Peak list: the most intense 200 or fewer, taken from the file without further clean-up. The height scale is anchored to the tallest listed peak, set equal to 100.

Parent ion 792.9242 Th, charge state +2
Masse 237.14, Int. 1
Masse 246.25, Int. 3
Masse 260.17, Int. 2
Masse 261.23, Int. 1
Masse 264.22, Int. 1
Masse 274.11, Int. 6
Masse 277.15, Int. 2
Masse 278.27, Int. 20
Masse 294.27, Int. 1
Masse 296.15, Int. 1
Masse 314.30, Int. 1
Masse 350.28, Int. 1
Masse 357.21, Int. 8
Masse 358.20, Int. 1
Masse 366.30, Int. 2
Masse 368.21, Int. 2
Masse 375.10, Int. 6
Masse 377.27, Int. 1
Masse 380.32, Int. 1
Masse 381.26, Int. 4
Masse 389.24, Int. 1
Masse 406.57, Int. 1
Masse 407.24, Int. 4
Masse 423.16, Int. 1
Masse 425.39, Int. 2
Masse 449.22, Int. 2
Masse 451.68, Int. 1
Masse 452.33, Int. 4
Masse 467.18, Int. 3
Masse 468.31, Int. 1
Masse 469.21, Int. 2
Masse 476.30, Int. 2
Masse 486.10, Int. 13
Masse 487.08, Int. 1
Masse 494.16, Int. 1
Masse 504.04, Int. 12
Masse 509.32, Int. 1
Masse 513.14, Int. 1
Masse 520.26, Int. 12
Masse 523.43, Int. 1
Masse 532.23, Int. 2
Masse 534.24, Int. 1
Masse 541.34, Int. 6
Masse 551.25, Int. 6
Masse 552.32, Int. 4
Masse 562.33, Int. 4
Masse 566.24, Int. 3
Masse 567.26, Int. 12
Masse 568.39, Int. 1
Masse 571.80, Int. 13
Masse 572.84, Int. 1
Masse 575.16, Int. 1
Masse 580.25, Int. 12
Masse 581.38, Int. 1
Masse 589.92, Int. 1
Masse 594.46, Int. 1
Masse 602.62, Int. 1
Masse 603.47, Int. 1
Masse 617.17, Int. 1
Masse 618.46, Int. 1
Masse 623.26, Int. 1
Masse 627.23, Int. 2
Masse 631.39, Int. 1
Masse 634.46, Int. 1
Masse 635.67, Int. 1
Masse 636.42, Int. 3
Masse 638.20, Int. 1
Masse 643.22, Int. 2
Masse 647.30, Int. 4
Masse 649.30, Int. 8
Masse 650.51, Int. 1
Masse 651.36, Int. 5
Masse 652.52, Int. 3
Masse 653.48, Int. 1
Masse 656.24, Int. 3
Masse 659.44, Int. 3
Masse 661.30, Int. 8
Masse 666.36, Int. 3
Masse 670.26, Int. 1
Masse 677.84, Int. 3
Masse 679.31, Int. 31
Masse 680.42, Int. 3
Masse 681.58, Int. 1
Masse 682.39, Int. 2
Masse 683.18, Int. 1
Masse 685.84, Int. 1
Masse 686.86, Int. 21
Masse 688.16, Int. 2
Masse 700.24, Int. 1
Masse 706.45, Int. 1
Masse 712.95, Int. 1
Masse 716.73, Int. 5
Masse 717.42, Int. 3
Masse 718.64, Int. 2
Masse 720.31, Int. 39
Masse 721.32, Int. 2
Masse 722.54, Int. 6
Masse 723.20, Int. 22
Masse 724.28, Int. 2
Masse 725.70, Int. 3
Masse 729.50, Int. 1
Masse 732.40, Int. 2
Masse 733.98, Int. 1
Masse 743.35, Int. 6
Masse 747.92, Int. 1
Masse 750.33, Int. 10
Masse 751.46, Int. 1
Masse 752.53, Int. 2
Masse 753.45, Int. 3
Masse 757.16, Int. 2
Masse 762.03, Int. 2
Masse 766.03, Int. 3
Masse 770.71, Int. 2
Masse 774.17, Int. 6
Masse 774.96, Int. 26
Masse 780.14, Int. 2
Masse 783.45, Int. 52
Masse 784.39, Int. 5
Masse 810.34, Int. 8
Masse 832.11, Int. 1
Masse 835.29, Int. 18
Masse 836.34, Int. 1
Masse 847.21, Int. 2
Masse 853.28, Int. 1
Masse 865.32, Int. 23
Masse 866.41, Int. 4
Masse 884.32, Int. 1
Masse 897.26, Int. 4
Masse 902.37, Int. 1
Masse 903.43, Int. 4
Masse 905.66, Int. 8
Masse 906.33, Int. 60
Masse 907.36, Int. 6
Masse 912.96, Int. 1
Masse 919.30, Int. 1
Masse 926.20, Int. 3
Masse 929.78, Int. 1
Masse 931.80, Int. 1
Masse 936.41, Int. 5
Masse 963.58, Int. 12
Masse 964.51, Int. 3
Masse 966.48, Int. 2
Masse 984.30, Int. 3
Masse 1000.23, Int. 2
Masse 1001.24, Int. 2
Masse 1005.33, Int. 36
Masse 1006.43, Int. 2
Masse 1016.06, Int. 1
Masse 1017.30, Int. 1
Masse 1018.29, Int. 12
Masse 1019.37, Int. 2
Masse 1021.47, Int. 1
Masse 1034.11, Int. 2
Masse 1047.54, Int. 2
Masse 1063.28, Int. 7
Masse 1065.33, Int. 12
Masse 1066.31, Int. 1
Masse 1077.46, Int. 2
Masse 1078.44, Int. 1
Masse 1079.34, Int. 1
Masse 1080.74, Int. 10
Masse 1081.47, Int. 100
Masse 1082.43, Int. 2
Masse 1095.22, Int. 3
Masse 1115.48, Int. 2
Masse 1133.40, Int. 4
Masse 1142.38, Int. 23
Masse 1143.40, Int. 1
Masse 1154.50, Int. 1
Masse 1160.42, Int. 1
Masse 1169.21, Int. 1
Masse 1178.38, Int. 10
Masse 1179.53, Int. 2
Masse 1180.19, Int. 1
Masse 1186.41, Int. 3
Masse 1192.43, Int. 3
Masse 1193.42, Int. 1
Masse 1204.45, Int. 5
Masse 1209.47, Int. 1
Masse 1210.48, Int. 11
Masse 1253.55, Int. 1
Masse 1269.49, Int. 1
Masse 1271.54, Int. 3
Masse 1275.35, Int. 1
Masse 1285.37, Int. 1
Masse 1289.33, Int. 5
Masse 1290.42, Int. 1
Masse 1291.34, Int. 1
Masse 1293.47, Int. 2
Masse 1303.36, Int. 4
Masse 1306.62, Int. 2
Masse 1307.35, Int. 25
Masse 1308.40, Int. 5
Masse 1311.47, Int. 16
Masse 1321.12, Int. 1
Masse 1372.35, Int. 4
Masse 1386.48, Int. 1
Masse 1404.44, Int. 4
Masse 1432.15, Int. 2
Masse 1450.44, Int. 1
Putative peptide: VLTEHVADAELEPR(+6)
Estimated confidence: high
Runners-up: none
Calculated monoisotopic mass: 1583.8251 Da; Explained intensity: 46%; Backbone bonds with an ion: 12 of 13; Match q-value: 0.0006; Protein match: 5-hydroxymethyl-dUMP N-hydrolase (Dnph1, Q80VJ3); Protein's organism: Mus musculus; Precursor neutral mass: 1583.834 Da; Order taken from the database: V1-L2
Fragment annotation:
ion	m/z
y2+	278.27
y3+	407.24
y4+	520.26
b5-H2O+	562.33
y10++	571.80
b5+	580.25
b5+ M+1	581.38
y5+	649.30
a6+	651.36
b6-H2O+	661.30
b6+	679.31
b6+ M+1	680.42
y12++	686.86
y6+	720.31
y6+ M+1	721.32
b7-H2O+	732.40
b7+	750.33
b7+ M+1	751.46
p-H2O++	783.45
y7+	835.29
y7+ M+1	836.34
b8+	865.32
b8+ M+1	866.41
y8+	906.33
y8+ M+1	907.36
b9+	936.41
y9+	1005.33
y9+ M+1	1006.43
b10+	1065.33
b10+ M+1	1066.31
y10+	1142.38
y10+ M+1	1143.40
b11+	1178.38
b11+ M+1	1179.53
y11+	1271.54
b12+	1307.35
b12+ M+1	1308.40
b13+	1404.44

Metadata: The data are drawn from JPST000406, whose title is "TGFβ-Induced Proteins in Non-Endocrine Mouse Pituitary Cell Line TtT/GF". Biological source: Mus musculus. The sample: strain: TtT/GF; material: cultured cells; silac mix: vehicle (light) and SB431542 TGFβ receptor I inhibitor (heavy); fraction: fraction 3. Protease for the digest: trypsin. These spectra were measured on LTQ Orbitrap. Expect fragment mass errors of up to 0.5 m/z.